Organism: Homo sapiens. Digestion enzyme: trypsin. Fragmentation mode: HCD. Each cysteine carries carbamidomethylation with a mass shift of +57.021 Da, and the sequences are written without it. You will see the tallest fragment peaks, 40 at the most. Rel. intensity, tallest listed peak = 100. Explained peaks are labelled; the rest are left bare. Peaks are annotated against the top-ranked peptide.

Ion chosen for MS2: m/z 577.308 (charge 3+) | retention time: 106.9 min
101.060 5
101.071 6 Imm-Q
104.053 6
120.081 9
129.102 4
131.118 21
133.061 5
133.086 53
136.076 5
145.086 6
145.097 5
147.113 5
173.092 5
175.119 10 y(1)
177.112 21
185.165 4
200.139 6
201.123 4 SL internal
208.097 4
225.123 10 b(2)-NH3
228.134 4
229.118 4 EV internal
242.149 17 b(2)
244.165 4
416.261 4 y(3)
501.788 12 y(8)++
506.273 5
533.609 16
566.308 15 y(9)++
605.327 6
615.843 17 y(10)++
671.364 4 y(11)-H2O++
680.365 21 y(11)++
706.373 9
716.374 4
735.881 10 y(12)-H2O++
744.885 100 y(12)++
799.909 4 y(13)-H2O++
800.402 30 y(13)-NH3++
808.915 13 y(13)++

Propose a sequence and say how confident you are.
LQEEVESLRTELQR
Confidence in the match: firm
Competing matches: nothing close